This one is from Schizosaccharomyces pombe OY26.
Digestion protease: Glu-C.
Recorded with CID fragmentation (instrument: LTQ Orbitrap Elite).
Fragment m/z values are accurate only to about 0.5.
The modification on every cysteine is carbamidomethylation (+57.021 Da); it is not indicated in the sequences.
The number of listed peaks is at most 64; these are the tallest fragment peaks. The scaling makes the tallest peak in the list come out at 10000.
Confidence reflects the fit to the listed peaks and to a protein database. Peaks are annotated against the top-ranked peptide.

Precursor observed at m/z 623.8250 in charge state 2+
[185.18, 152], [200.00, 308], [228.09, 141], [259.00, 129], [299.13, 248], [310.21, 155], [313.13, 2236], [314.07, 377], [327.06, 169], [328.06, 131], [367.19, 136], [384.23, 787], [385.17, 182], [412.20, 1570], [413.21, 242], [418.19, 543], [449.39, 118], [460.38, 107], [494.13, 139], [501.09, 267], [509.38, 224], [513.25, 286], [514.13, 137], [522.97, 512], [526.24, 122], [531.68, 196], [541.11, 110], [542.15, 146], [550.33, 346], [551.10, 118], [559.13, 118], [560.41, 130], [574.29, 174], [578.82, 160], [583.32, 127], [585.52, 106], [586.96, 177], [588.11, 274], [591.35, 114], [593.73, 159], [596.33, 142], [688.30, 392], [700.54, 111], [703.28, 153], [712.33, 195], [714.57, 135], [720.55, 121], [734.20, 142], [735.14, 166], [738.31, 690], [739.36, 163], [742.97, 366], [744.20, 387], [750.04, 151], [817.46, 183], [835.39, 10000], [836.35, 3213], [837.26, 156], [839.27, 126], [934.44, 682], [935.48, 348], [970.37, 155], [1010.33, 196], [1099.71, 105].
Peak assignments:
* 513.25 = y4
* 738.31 = y6 +PQ
* 835.39 = y7 +P
* 418.19 = y7(2+)
* 934.44 = y8 +V
* 313.13 = b3 +IAQ
* 412.20 = b4 +V
* 509.38 = b5 +P
* 550.33 = b10(2+)
* 384.23 = a4
* 413.21 = b4+i
* 739.36 = y6+i
* 836.35 = y7+i
* 935.48 = y8+i
Putative IDs:
1. IAQVPPQHVEE | 0.99
Protein match: Probable UTP--glucose-1-phosphate uridylyltransferase (fyu1, P78811); Position in protein: 302-312; Organism: Schizosaccharomyces pombe; Neutral mass: 1245.635 Da